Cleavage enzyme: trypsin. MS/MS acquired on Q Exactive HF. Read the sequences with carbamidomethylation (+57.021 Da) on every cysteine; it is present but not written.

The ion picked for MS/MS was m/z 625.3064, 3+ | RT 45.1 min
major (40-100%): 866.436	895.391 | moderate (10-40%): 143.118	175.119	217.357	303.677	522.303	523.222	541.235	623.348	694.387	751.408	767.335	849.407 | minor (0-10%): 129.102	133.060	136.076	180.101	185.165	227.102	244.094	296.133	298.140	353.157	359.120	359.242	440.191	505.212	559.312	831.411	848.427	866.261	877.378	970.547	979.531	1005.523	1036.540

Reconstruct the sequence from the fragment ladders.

The uncharged mass of the precursor at m/z 625.3064 (3+) is 1872.897 Da.

Beginning at water plus a proton (19.018), read the y ions from the C-terminus:
y1 175.119: +156.101 = R
y3 359.242: +184.123 = maybe A + L/I; order not shown
y4 522.303: +163.061 = Y
y5 623.348: +101.045 = T
y6 694.387: +71.039 = A
y7 751.408: +57.021 = G
y8 866.436: +115.028 = maybe D
y9 979.531: +113.095 = L/I
y10 1036.540: +57.009 = G
Remaining mass between the last y ion and MH+: 837.36 = a gap of unknown composition

From the N-terminus, the b series, with one proton (1.007) as its origin:
b ion 296.133: +295.126 = a gap of unknown composition
b ion 353.157: +57.024 = G
b ion 440.191: +87.034 = S
b ion 541.235: +101.044 = T
b ion 767.335: +226.100 = maybe E + P; order not shown
b ion 895.391: +128.056 = maybe Q, or A + G; order not shown

The complement of y 1036.540 lies 71.04 from b 767.335: A

What the steps support is <gap 295.126>GST<gap 226.100>AGL<gap 115.028>GATY<gap 184.123>R; they leave the rest open. Read L as L or I.

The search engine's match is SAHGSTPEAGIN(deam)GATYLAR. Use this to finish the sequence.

295.126 Da is SAH, whose residues add up to 295.128.
226.100 Da is PE, whose residues add up to 226.095.
115.028 Da is N(deam), whose residues add up to 115.027.
184.123 Da is LA, whose residues add up to 184.121.
Calculated mass 1872.897 Da; observed 1872.897 Da.

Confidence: 0.99
Fragment annotation: 866.436 [y8] | 895.391 [b10] | 623.348 [y5] | 751.408 [y7] | 541.235 [b6] | 694.387 [y6] | 522.303 [y4] | 523.222 [b6-18] | 767.335 [b8] | 175.119 [y1] | 849.407 [y8-17] | 1036.540 [y10] | 848.427 [y8-18] | 136.076 [imm Y] | 877.378 [b10-18] | 353.157 [b4] | 359.242 [y3] | 440.191 [b5] | 296.133 [b3] | 979.531 [y9] | 244.094 [internal-N(deam)GA] | 298.140 [internal-PEA] | 227.102 [internal-PE]